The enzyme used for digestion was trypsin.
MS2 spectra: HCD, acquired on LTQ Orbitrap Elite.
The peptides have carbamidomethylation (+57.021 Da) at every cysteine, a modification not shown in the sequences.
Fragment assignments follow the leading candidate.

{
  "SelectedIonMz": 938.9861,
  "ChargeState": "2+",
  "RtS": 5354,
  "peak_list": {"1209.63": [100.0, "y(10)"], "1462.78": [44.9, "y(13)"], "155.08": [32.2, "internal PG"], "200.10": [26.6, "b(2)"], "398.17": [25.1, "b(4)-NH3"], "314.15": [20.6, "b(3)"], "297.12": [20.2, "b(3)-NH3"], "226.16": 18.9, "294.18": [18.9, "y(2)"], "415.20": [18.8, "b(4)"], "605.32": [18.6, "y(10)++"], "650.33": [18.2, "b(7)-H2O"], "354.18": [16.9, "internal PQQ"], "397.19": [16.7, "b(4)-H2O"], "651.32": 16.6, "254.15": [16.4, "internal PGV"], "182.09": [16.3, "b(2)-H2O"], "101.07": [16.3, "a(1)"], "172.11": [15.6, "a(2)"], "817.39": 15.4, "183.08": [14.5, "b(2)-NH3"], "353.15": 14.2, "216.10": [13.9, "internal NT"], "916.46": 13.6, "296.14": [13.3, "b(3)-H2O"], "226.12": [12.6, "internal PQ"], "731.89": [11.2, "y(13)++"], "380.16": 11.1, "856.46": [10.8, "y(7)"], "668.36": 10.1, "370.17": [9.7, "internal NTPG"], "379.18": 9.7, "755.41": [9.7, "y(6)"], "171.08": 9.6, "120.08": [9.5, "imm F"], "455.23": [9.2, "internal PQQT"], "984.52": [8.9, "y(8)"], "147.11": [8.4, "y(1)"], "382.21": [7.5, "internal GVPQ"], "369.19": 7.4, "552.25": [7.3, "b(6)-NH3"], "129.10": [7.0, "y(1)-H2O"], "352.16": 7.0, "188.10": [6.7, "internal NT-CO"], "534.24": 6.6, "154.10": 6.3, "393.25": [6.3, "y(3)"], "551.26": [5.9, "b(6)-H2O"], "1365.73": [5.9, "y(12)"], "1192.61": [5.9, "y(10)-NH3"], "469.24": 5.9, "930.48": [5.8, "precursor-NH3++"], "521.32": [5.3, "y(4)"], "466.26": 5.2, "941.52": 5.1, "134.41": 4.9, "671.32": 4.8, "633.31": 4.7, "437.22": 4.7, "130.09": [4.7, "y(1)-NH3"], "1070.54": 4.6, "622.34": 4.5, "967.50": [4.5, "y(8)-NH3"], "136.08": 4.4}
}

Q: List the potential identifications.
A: QANTPGVPQQTSFQVFK
Estimated confidence: confident

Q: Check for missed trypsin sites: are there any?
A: No missed sites.

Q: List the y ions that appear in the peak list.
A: y1, y2, y3, y4, y6, y7, y8, y10, y12 and y13.

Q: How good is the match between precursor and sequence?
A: Calculation gives m/z 938.9812, hence an error of +5.2 ppm.

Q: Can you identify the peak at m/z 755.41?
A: The ion y(6) accounts for m/z 755.41: the last 6 residues (SFQVFK), charge 1+.